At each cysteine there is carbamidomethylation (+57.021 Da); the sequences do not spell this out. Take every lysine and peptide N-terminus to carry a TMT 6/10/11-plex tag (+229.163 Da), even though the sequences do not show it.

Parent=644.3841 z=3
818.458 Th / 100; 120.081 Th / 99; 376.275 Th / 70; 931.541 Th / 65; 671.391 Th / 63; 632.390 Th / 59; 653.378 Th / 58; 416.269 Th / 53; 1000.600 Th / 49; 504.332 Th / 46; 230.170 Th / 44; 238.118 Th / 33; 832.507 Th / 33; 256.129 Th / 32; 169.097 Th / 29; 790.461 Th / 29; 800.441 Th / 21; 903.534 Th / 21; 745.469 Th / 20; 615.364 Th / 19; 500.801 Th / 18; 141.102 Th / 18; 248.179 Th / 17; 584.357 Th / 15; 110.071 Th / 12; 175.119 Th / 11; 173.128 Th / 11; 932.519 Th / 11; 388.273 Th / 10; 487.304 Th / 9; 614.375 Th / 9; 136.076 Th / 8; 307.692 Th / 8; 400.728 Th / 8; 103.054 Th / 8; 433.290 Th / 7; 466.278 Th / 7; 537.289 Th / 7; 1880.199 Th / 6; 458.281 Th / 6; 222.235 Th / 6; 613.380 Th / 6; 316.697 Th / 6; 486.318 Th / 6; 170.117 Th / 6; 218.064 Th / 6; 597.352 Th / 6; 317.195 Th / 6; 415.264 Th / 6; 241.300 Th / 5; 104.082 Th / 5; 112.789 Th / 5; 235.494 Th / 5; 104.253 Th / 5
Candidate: SVPASFLPASIQQK [firm, 99%]
Calculated monoisotopic mass: 1930.1293 Da | Explained intensity: 84% | Order taken from the database: S1-V2, P3-A4
Peaks accounted for: 120.081 is immonium F, 141.102 is PA-CO internal, 169.097 is PA internal, 230.170 is cleaved tag, 238.118 is PAS-H2O internal, 256.129 is PAS internal, 316.697 is y3++, 376.275 is y1+, 388.273 is a2+, 416.269 is b2+, 486.318 is y2-H2O+, 487.304 is y2-NH3+, 500.801 is y7++, 504.332 is y2+, 584.357 is b4+, 614.375 is y3-H2O+, 615.364 is y3-NH3+, 632.390 is y3+, 653.378 is b5-H2O+, 671.391 is b5+, 745.469 is y4+, 790.461 is a6+, 800.441 is b6-H2O+, 818.458 is b6+, 832.507 is y5+, 903.534 is y6+, 931.541 is b7+, 1000.600 is y7+

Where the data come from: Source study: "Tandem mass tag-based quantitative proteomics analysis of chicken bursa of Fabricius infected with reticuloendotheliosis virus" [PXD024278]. The sample was sourced from Gallus gallus. The sample: strain: specific-pathogen-free chicken; material: bursa of Fabricius; fraction: 5. The proteins were cleaved with trypsin. Which instrument and fragmentation? Q Exactive Plus and HCD.